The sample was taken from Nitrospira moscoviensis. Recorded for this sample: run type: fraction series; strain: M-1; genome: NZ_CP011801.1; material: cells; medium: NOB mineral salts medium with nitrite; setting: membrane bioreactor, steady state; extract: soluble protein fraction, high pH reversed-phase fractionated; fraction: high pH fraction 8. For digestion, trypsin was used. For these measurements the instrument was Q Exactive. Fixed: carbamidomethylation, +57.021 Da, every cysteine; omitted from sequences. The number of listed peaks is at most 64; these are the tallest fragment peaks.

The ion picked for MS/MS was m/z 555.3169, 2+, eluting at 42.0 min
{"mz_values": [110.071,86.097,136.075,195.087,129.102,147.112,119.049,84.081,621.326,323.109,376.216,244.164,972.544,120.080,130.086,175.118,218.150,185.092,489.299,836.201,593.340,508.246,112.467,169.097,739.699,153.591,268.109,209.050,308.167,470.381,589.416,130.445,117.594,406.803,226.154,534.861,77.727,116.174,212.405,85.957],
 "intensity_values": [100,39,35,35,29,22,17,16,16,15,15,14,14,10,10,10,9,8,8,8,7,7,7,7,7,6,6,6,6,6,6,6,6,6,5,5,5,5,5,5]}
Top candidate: HGIEALLTGAK (0.99)
Elemental formula: C49H84N14O15 | Bonds covered: 7 of 10 | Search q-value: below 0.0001 | Species: Nitrospira moscoviensis | Observed mass: 1108.619 Da
Peak labels: 147.112 -> y1+, 218.150 -> y2+, 376.216 -> y4+, 489.299 -> y5+, 195.087 -> b2+, 308.167 -> b3+, 508.246 -> b5+, 621.326 -> b6+, 129.102 -> y1-H2O+, 130.086 -> y1-NH3+, 84.081 -> immonium K-NH3, 86.097 -> immonium L/I, 110.071 -> immonium H